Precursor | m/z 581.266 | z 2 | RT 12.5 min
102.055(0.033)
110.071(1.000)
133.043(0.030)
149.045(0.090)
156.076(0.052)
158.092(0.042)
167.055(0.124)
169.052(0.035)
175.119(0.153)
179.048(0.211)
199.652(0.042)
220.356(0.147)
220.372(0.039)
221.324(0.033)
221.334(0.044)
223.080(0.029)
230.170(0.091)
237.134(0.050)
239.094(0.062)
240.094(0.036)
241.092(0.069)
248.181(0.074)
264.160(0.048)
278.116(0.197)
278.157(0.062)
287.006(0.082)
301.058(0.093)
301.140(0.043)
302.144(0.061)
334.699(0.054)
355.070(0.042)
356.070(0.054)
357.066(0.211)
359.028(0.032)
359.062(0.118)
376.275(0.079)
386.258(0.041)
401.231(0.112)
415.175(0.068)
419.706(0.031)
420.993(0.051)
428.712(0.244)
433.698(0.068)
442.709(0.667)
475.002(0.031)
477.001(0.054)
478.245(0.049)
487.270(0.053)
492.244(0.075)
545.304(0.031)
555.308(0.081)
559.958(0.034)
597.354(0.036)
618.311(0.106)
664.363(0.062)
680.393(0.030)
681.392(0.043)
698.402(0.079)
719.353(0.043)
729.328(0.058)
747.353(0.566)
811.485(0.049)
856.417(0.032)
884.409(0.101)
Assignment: (+229.16)-EQMEHVC(+57.02)
Confidence in the match: fair, 80%
Neutral mass: 1160.517 Da
Marked peaks: y1 +C(+57.02) at 179.048, y2 +V at 278.116, y3 +H at 415.175, b2 +(+229.16)-EQ at 487.270, b3 +M at 618.311, b4 +E at 747.353, b5 +H at 884.409, b5(2+) at 442.709, b6(2+) +V at 492.244, a4 at 719.353, a5 at 856.417, internal HV at 237.134, Imm-E at 102.055, Imm-H at 110.071, Imm-C(cam) at 133.043, intact tag at 230.170

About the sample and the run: Sample from Oceanidesulfovibrio marinus. Recorded for this sample: run type: fraction series; strain: CS1; material: cells. Peptides were generated by digestion with trypsin. Precursors were fragmented using HCD; instrument: Q Exactive Plus.